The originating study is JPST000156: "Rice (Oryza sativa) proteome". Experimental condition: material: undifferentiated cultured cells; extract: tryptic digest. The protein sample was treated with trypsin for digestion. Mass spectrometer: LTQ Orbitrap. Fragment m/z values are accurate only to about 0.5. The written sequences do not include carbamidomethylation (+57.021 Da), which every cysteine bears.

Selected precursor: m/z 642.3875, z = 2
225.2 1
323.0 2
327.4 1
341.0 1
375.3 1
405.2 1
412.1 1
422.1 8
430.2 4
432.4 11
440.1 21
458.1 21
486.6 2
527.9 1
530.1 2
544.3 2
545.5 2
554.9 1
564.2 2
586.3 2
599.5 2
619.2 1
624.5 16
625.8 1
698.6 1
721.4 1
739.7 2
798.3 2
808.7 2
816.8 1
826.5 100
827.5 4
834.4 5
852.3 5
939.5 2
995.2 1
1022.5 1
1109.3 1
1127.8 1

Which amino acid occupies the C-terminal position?
Arginine (R).

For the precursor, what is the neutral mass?
Computed: 1282.760 Da. Method: (m/z − 1.00728) × 2.

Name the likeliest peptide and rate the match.
1) GVSTIPALLGLSR (confidence 0.99)

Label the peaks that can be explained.
432.4 y4; 545.5 y5; 826.5 y8; 939.5 y9; 564.2 y11^2+; 458.1 b5; 739.7 b8; 808.7 y8-H2O; 440.1 b5-H2O; 834.4 b9-H2O; 430.2 a5; 827.5 y8 isotope

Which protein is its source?
RNA helicase (OsJ_09899, B9F662), residues 1933 to 1945 (not unique: other genes encoding it, 2).